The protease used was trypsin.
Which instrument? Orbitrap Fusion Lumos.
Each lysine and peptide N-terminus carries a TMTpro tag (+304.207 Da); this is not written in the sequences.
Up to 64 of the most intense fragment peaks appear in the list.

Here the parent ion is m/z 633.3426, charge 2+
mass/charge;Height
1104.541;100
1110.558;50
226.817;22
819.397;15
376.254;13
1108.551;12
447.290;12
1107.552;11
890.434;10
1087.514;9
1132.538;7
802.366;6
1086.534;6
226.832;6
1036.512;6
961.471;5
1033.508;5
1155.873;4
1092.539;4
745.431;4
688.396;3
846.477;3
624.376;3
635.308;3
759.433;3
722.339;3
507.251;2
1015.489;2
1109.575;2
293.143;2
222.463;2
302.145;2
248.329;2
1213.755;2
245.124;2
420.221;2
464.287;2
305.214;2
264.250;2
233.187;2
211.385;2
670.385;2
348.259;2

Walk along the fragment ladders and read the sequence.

The 2+ precursor at m/z 633.3426 corresponds to a neutral mass of 1264.671 Da.

y-ion series, C-terminus onward, starting at 19.018 (water plus a proton):
y? 420.221: +401.203 = a gap, left open
y? 507.251: +87.030 = S
y? 635.308: +128.057 = possibly Q, or A + G (order not shown)
y? 722.339: +87.031 = S
y? 819.397: +97.058 = P
y? 890.434: +71.037 = A
Intact peptide (MH+) less the final y ion: 375.24 = A with the terminal +304.21

From a start of one proton (1.007), the b ions read from the N-terminal end:
b1 376.254: +375.247 = A with the terminal +304.21
b2 447.290: +71.036 = A
b? 688.396: +241.106 = a gap, left open
b? 759.433: +71.037 = A

Given the precursor mass, the b ion at 688.396 and the y ion at 635.308 break bonds that are 57.02 apart: G

What the steps support is AAPSGAS[401.203]; they leave the rest open.

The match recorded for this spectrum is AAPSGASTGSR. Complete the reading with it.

The gap of 401.203 is TGSR, calculated 401.202.
Calculated mass 1264.670 Da; observed 1264.671 Da.

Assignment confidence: 0.99
Assignments:
ion	m/z
y9	819.397
b1	376.254
b2	447.290
y10	890.434
y9-NH3	802.366
b5	688.396
y7	635.308
b6	759.433
y8	722.339
y5	507.251
y3-NH3	302.145
y2-NH3	245.124
y4	420.221
cleaved tag	305.214
b5-H2O	670.385
a1	348.259